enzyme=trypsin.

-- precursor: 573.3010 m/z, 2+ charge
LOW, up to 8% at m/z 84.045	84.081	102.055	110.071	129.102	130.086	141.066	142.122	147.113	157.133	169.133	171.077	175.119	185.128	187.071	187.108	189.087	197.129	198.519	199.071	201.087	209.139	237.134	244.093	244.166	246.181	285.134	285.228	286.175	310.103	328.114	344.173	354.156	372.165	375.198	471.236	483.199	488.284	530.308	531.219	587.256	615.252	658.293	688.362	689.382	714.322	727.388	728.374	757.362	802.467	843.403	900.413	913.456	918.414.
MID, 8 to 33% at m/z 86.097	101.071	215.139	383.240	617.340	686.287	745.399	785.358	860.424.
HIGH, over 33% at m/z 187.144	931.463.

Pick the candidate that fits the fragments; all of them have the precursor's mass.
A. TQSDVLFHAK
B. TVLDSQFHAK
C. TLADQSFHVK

C, peptide TLADQSFHVK.

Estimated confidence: confident
Explained peaks: immonium Q-NH3 (84.045) | immonium K-NH3 (84.081) | immonium L/I (86.097) | immonium Q (101.071) | immonium H (110.071) | y1-H2O (129.102) | y1-NH3 (130.086) | y1 (147.113) | internal-LA-CO (157.133) | internal-LA (185.128) | internal-AD (187.071) | a2 (187.144) | b2-H2O (197.129) | internal-HV-CO (209.139) | b2 (215.139) | internal-HV (237.134) | internal-DQ (244.093) | y2 (246.181) | internal-FH (285.134) | b3 (286.175) | internal-SFH-H2O (354.156) | internal-SFH (372.165) | y3 (383.240) | internal-SFHV (471.236) | y4 (530.308) | y5 (617.340) | y6-H2O (727.388) | y6-NH3 (728.374) | y6 (745.399) | y7-NH3 (843.403) | y7 (860.424) | b8 (900.413) | y8-H2O (913.456) | y8 (931.463)